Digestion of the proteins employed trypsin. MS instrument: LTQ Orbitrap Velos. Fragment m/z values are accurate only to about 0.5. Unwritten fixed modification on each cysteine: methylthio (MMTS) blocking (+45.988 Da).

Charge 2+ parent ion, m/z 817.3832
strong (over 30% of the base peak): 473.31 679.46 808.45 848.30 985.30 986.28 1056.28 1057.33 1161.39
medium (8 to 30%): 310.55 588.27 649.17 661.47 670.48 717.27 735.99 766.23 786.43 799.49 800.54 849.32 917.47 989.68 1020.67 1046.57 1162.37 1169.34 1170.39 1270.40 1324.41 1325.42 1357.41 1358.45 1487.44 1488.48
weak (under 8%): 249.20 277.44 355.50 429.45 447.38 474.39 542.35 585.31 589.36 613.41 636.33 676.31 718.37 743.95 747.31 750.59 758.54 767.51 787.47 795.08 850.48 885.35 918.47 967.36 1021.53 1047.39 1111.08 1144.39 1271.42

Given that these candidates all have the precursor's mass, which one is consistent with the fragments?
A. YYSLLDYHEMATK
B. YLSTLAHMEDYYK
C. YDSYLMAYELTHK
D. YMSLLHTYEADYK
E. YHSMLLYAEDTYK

YLSTLAHMEDYYK, listed as B.

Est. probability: 0.99
Assigned peaks: a2 at 249.20, y3 at 473.31, y3 isotope at 474.39, y9^2+ at 585.31, y4 at 588.27, y4 isotope at 589.36, b6 at 649.17, y11-18^2+ at 670.48, y11^2+ at 679.46, y5 at 717.27, y5 isotope at 718.37, y12^2+ at 735.99, b7 at 786.43, b7 isotope at 787.47, precursor-18^2+ at 808.45, y6 at 848.30, y6 isotope at 849.32, b8 at 917.47, b8 isotope at 918.47, y7-18 at 967.36, y7 at 985.30, y7 isotope at 986.28, b9 at 1046.57, b9 isotope at 1047.39, y8 at 1056.28, y8 isotope at 1057.33, b10 at 1161.39, b10 isotope at 1162.37, y9 at 1169.34, y9 isotope at 1170.39, y10 at 1270.40, y10 isotope at 1271.42, b11 at 1324.41, b11 isotope at 1325.42, y11 at 1357.41, y11 isotope at 1358.45, b12 at 1487.44, b12 isotope at 1488.48